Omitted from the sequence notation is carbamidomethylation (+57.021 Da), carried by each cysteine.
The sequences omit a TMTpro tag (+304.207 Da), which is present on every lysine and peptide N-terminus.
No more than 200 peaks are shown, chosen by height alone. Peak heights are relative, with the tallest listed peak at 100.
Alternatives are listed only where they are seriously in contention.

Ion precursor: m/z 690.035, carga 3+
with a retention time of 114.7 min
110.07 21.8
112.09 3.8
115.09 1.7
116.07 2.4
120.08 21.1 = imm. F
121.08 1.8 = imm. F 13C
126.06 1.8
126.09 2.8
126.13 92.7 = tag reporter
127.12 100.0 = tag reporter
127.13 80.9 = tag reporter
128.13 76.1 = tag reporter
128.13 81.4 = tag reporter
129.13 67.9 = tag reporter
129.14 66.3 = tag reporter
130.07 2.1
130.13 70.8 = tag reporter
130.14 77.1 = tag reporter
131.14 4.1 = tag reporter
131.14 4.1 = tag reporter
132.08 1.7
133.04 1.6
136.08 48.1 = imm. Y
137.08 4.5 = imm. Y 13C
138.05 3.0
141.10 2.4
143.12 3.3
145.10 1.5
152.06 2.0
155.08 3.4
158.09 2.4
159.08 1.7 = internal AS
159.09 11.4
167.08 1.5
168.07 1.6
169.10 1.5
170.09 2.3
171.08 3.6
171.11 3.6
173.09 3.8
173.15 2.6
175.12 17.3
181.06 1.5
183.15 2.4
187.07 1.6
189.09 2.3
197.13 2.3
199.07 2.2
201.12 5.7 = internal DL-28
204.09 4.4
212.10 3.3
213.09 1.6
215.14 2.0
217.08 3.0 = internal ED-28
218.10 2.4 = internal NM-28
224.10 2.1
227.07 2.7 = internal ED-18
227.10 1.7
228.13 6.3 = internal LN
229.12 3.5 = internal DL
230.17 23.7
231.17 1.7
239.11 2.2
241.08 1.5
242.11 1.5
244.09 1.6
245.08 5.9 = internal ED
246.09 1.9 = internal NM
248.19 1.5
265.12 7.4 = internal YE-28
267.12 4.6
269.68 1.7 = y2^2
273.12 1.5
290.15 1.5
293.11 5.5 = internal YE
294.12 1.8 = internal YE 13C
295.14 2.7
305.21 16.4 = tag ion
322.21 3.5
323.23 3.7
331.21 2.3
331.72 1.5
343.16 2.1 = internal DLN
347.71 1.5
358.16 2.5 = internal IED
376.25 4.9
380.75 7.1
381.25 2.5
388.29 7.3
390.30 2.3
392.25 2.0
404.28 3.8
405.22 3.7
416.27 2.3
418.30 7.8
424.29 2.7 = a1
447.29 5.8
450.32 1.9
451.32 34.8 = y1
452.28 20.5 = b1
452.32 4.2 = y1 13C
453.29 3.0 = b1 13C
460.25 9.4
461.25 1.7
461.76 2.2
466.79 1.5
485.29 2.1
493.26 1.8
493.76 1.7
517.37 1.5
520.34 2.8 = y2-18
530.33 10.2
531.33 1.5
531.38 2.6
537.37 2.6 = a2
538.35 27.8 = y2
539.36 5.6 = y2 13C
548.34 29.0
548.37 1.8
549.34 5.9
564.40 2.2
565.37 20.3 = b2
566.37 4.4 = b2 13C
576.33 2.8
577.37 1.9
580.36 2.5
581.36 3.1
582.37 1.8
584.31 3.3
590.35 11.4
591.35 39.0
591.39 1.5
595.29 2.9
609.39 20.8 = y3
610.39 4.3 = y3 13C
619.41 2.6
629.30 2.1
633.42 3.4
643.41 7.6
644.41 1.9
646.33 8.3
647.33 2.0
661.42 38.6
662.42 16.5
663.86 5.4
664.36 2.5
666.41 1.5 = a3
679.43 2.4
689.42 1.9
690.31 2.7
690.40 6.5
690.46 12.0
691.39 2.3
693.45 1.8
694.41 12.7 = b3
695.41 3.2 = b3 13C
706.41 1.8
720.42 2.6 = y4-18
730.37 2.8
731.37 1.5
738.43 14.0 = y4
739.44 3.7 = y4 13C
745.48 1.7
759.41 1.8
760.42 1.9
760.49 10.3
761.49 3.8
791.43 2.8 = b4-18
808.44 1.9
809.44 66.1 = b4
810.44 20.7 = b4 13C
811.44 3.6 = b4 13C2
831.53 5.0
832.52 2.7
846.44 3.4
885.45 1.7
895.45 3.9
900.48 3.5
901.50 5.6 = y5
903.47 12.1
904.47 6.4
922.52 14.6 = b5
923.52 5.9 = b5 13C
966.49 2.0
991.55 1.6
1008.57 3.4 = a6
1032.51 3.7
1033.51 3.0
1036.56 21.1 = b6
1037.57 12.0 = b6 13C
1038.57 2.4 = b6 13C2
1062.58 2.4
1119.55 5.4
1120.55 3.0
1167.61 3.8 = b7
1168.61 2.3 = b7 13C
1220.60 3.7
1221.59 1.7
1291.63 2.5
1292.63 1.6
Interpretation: FIEDLNMYEASK
Confidence: 0.99
PTMs: only the fixed ones | Elemental formula: C81[13C]14H148N16[15N]4O28S | Bonds covered: 11 of 11 | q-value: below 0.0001 | Protein: LIM domain-containing protein 1 (LIMD1, Q9UGP4) | Organism: Homo sapiens | Order not shown by the fragments: none

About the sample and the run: The sample was sourced from Homo sapiens. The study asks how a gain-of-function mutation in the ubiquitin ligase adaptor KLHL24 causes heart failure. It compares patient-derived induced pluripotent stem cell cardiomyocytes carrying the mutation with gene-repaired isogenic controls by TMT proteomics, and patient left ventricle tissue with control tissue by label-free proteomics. Protein digestion was performed with trypsin. Instrument: Orbitrap Exploris 480; fragmentation: HCD.